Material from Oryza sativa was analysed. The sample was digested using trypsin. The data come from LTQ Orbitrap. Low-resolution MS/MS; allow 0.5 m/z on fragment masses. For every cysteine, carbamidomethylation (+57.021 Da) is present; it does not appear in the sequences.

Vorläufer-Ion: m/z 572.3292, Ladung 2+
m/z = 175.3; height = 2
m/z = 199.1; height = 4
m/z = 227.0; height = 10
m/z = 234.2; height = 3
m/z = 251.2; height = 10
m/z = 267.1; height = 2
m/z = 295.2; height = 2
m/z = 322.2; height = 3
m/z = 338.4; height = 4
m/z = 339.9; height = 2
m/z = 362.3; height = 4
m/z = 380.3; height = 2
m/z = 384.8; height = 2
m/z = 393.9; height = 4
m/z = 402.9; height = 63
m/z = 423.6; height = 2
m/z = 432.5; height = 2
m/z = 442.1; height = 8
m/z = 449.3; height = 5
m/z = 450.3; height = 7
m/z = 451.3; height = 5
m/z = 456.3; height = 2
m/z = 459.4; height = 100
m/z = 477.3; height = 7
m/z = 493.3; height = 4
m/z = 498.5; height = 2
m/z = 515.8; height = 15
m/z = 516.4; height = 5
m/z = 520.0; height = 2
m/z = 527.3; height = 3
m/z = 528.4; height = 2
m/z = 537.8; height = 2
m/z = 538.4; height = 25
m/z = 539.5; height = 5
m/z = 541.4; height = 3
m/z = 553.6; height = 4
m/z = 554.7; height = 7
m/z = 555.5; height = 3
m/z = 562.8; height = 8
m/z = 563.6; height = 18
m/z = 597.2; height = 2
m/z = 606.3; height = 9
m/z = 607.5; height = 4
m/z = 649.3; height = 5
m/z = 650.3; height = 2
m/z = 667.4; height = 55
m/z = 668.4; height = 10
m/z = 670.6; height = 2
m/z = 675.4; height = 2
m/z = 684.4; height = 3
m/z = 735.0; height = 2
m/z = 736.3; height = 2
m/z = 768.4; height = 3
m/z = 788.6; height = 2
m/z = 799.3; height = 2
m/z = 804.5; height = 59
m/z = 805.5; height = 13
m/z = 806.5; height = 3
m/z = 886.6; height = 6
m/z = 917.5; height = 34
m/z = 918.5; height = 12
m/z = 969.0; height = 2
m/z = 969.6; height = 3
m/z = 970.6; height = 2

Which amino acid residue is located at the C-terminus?
R, that is, arginine.

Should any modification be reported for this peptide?
Nope.

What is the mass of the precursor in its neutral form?
M = (m/z − 1.00728) × 2 = 1142.644 Da.

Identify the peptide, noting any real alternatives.
LLLHESIYR
Estimated confidence: high
Could also be: none close

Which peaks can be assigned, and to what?
199.1 is a2; 227.0 is b2; 322.2 is b3-H2O; 402.9 is y6++; 449.3 is a4; 459.4 is y7++; 477.3 is b4; 515.8 is y8++; 538.4 is y4; 539.5 is y4 M+1; 563.6 is precursor-H2O++; 606.3 is b5; 607.5 is b5 M+1; 649.3 is y5-H2O; 667.4 is y5; 668.4 is y5 M+1; 675.4 is b6-H2O; 788.6 is b7-H2O; 804.5 is y6; 805.5 is y6 M+1; 917.5 is y7; 918.5 is y7 M+1; 969.6 is b8; 970.6 is b8 M+1

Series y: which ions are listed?
y4, y5, y6, y7 and y8.

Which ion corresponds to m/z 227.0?
That peak, m/z 227.0, is b2: the first 2 residues (LL), charge 1+.

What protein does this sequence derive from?
aldehyde dehydrogenase (NAD(+)) (OJ1344_B01.27-1, A0A0P0XM96), residues 307 to 315 (not unique: other genes encoding it, 1).

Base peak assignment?
The peak at m/z 459.4 is y7++: the last 7 residues (LHESIYR), charge 2+.